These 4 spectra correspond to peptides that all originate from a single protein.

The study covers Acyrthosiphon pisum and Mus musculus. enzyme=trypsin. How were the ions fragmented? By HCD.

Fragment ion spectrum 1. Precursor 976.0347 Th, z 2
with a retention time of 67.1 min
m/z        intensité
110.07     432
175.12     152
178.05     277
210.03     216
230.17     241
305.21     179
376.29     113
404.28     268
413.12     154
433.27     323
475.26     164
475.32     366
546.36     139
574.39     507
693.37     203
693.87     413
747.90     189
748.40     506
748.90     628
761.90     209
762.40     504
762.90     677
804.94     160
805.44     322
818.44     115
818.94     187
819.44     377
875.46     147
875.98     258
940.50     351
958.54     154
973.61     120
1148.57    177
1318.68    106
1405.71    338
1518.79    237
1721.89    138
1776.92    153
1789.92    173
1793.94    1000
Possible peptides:
  (+304.21)-QISK(+42.01)C(+57.02)LGLTEAQTR (0.90)
Fragment matches: y12 1405.71, b1 433.27, y13 1518.79, whole tag 305.21, y10 1148.57, y4 475.26, y1 175.12, y8 875.46, b2 546.36, y7 818.44, y11 1318.68

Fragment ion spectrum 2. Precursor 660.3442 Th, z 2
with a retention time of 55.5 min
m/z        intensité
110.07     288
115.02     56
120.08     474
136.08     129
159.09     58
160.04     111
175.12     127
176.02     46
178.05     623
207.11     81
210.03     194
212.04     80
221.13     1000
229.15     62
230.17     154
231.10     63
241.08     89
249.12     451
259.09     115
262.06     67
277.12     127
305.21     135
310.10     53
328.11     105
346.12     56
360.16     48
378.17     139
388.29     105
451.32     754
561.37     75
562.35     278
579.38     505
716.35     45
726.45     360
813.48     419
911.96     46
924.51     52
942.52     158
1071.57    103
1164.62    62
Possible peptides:
  TFEESFQK(+304.21) (0.99)
Fragment matches: a2 221.13, y1 451.32, y2 579.38, imm F 120.08, b2 249.12, y4 813.48, y3 726.45, y2-NH3 562.35, y5 942.52, b3 378.17, whole tag 305.21, int. FE 277.12, int. EE 259.09, int. EES-H2O 328.11, y6 1071.57, int. EE-H2O 241.08, y2-H2O 561.37, int. EE-CO 231.10, int. EES 346.12, y5-H2O 924.51, b3-H2O 360.16

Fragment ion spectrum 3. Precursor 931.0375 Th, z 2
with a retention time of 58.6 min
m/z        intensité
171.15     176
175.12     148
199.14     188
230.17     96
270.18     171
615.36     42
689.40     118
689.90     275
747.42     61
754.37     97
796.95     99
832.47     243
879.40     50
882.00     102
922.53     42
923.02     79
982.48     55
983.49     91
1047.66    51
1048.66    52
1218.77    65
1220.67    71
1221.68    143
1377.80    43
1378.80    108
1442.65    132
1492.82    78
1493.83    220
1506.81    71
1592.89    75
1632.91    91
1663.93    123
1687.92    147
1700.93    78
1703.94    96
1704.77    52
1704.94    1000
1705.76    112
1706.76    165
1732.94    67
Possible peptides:
  VVAVDC(+57.02)GIK(+304.21)NNVIR (0.99)
Fragment matches: b2 199.14, a2 171.15, b3 270.18, y1 175.12, y9^2+ 689.40, y10 1492.82, y6 iso1 1048.66, y6 1047.66, y9 1377.80, precursor-NH3^2+ 922.53, y5 615.36

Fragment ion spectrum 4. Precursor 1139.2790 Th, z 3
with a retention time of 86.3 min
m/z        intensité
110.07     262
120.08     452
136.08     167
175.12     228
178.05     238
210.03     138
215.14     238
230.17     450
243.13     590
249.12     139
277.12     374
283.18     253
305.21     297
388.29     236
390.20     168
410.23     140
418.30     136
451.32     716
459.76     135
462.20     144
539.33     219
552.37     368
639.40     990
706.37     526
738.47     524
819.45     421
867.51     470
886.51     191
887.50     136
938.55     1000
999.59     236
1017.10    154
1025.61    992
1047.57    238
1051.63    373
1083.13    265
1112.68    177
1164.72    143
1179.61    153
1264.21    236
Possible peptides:
  IEFEGQSVDFVDPNK(+304.21)QNLIAEVSTK(+304.21) (0.99)
Fragment matches: y6 938.55, y13^2+ 1025.61, y3 639.40, y1 451.32, b2 243.13, y4 738.47, y5 867.51, imm F 120.08, int. EF 277.12, y7 1051.63, y2 552.37, whole tag 305.21, y14^2+ 1083.13, a2 215.14, int. PNK(+304.21)QNL 999.59, int. PNK(+304.21)QN 886.51, b3 390.20, y13-NH3^2+ 1017.10, int. FEGQ 462.20, y8 1164.72, int. EF-CO 249.12

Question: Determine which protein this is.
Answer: Carbamoyl-phosphate synthase [ammonia], mitochondrial (Cps1, Q8C196, Mus musculus).

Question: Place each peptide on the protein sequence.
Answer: IEFEGQSVDFVDPNKQNLIAEVSTK (183-207), VVAVDCGIKNNVIR (220-233), TFEESFQK (804-811), QISKCLGLTEAQTR (916-929).

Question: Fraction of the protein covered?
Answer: A total of 61 of 1500 residues (4%).